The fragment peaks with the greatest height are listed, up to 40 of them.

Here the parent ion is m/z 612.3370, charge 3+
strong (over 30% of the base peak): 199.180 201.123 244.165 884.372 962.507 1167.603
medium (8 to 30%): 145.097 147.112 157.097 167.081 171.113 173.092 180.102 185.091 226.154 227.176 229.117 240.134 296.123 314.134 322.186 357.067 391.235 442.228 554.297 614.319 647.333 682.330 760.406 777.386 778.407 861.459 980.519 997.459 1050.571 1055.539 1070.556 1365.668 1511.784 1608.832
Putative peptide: IIPSEKPSSTLQYFPK
Confidence: 99%
Chemical formula: C86H135N19O25 | Calculated monoisotopic mass: 1833.9877 Da | Matched intensity: 57% | Backbone bonds with an ion: 9 of 15 | Protein match: B-cell CLL/lymphoma 9-like protein (BCL9L, Q86UU0) | Location: 1329-1344 | Neutral mass: 1833.989 Da | Order taken from the database: S4-K6, S8-Q12
What each peak is: 147.112 [y1]; 244.165 [y2]; 391.235 [y3]; 554.297 [y4]; 1070.556 [y9]; 1167.603 [y10]; 1511.784 [y13]; 1608.832 [y14]; 861.459 [y15++]; 227.176 [b2]; 226.154 [y2-H2O]; 778.407 [y6-NH3]; 199.180 [a2]; 157.097 [internal PS-CO]; 167.081 [internal PS-H2O]; 185.091 [internal PS]; 296.123 [internal PSE-H2O]; 314.134 [internal PSE]; 442.228 [internal PSEK]; 614.319 [internal PSSTLQ]

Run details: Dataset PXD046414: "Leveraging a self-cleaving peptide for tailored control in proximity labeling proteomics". Source species: Homo sapiens. Experimental condition: material: cells; extract: streptavidin pull-down of biotinylated proteins. Proteins were cut into peptides with trypsin. Acquisition was done on Q Exactive HF. Note that fragments of known charge are reported as if singly charged.